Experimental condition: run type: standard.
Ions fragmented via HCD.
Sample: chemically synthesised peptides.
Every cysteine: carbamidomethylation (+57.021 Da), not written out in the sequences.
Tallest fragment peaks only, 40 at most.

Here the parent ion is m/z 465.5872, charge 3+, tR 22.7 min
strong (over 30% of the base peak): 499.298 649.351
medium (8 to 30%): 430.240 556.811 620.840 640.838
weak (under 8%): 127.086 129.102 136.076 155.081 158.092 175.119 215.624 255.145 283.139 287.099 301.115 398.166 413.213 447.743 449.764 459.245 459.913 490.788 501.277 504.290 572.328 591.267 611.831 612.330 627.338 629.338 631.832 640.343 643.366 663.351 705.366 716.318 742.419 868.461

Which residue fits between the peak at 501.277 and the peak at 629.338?
It works out to 128.061, which fits glutamine (Q) (residue mass 128.059).

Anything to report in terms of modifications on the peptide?
The answer is no.

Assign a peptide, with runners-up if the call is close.
PGQDVRLQAPGTR (confidence 0.99)

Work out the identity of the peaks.
649.351 → y12++
499.298 → y9++
620.840 → y11++
556.811 → y10++
430.240 → y4
640.838 → y12-NH3++
398.166 → b4
155.081 → b2
612.330 → y11-NH3++
175.119 → y1
501.277 → y5
127.086 → a2
742.419 → y7
283.139 → b3
413.213 → y4-NH3
459.913 → p-NH3+++
215.624 → y4++
629.338 → y6
449.764 → y8++
447.743 → b8++
611.831 → y11-H2O++
640.343 → y12-H2O++
301.115 → internal GQD
158.092 → y1-NH3
255.145 → a3
490.788 → y9-NH3++

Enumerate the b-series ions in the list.
b2, b3, b4 and b8.

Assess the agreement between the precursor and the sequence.
That is an error of -2.0 ppm, since the calculated m/z is 465.5881.